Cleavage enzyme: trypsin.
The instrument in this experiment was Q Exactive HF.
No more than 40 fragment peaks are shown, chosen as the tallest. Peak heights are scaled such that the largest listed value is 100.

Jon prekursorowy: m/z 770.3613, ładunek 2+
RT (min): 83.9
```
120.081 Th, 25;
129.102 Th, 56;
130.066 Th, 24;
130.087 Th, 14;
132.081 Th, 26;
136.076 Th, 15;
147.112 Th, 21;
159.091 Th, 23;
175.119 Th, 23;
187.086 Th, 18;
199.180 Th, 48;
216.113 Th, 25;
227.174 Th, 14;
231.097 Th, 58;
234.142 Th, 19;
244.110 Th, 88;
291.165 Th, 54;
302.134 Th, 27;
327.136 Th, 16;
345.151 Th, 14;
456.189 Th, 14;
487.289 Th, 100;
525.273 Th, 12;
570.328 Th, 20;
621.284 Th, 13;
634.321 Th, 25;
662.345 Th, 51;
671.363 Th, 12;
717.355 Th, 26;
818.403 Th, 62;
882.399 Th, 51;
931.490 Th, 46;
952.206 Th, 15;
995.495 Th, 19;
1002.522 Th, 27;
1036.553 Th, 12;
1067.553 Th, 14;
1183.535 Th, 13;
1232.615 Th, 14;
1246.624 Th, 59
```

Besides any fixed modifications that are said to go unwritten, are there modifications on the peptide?
Yes. Modification entry: oxidation on M8 and oxidation on M9.

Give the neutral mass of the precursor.
Neutral mass: 1538.708 Da; formula: (m/z − 1.00728) × 2.

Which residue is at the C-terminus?
Lysine (K).

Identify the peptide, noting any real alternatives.
GWTEALTM[+15.9949]M[+15.9949]PVGSK
Probability correct: 0.99

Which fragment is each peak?
y1-H2O+: 129.102
y1-NH3+: 130.087
y1+: 147.112
immonium W: 159.091
a2+: 216.113
int. TE: 231.097
y2+: 234.142
b2+: 244.110
y3+: 291.165
int. TEA: 302.134
b3-H2O+: 327.136
b3+: 345.151
b4-H2O+: 456.189
y5+: 487.289
y10-NH3++: 525.273
y6-CH4SO+: 570.328
y6+: 634.321
y7-CH4SO+: 717.355
y8-CH4SO+: 818.403
y8+: 882.399
y9-CH4SO+: 931.490
y9+: 995.495
y10-CH4SO+: 1002.522
y12-CH4SO+: 1232.615

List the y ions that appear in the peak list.
y1, y2, y3, y5, y6, y8 and y9.

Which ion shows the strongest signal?
For m/z 487.289, the assignment is y5+: the last 5 residues (PVGSK), charge 1+.